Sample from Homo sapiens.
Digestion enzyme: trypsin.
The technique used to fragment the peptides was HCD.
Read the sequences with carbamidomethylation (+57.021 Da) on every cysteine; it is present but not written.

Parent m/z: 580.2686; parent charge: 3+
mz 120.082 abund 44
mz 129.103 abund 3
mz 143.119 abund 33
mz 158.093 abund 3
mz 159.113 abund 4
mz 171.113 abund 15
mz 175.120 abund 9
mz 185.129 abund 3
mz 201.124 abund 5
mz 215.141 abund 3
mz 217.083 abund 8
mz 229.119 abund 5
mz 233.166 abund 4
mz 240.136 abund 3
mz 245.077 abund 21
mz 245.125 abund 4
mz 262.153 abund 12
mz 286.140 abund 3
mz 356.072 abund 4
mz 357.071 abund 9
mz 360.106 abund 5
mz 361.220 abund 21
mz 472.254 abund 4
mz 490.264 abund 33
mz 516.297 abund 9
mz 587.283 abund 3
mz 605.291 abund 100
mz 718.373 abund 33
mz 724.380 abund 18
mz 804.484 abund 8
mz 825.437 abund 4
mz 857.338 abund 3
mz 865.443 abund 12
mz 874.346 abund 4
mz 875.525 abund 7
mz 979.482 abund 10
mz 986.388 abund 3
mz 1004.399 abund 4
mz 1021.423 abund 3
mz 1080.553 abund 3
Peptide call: GLDEDETNFLDEVSR
Reliability: 99%
PTMs: none | Elemental formula: C72H111N19O31 | Intensity explained: 81% | Bond coverage: 10 of 14 | From protein: PSME3-interacting protein (PSME3IP1, Q9GZU8) | Residues: 81-95 | Neutral mass: 1737.784 Da | Stretches of unproven order: G1-L2, E4-T7
Ions assigned: imm. F at 120.082; a2 at 143.119; y1-NH3 at 158.093; b2 at 171.113; y1 at 175.120; int(LD-CO) at 201.124; int(DE-CO) at 217.083; int(LD) at 229.119; int(DE) at 245.077; y2-NH3 at 245.125; y2 at 262.153; b3 at 286.140; int(DED) at 360.106; y3 at 361.220; y4-H2O at 472.254; y4 at 490.264; y5-H2O at 587.283; y5 at 605.291; y6 at 718.373; y7 at 865.443; b8 at 874.346; y8 at 979.482; b9 at 1021.423